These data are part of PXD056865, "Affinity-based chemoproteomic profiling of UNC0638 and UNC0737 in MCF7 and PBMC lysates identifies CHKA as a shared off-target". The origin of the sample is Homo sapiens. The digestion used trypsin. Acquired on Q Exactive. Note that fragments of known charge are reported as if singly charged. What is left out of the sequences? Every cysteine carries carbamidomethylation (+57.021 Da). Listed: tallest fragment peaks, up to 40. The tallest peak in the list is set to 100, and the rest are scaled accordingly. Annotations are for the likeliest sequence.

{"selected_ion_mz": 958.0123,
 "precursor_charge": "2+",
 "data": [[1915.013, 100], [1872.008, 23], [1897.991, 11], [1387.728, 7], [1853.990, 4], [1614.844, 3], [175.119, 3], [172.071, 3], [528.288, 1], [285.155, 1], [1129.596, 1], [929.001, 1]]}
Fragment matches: {"y1": 175.12, "y14": 1387.73, "b1": 172.07, "b2": 285.16, "b4": 528.29, "precursor": 1915.01}
Proposed sequence: (+43.01)-QISRPSAAGINLMIGSTR
Match probability: 40%
Observed mass: 1914.010 Da